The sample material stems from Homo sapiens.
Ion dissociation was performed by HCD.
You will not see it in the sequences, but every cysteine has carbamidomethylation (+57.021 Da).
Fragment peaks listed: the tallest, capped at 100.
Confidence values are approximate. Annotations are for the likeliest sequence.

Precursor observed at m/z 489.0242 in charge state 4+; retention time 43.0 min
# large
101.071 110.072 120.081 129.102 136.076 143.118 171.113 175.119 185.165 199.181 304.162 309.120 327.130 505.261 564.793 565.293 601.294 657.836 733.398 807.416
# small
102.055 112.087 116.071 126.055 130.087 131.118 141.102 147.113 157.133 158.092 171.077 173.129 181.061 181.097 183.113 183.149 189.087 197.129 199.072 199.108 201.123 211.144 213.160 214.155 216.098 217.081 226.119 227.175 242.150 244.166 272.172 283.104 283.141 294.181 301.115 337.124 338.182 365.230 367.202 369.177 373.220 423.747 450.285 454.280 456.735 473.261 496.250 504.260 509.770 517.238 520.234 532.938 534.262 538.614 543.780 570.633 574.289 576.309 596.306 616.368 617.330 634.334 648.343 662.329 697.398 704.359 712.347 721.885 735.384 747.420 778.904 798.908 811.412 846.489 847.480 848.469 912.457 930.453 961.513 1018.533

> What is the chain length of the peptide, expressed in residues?
Residues: 17.

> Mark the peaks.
[(175.119, "y1+ +R"), (304.162, "y2+ +E"), (520.234, "y4+ +SE"), (704.359, "y6+ +AI"), (930.453, "y8+ +PE"), (543.780, "y9++ +R"), (601.294, "y10++ +D"), (657.836, "y11++ +I"), (721.885, "y12++ +K"), (778.904, "y13++ +N"), (807.416, "y14++ +G"), (538.614, "y14+++"), (576.309, "y15+++ +L"), (227.175, "b2+ +LI"), (158.092, "y1-NH3+"), (798.908, "y14-NH3++"), (199.181, "a2+"), (102.055, "immonium E"), (112.087, "immonium R-NH3")]

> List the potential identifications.
LILGNKIDRPEAISEER [99%]

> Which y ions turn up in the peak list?
y1, y2, y4, y6, y8, y9, y10, y11, y12, y13, y14 and y15.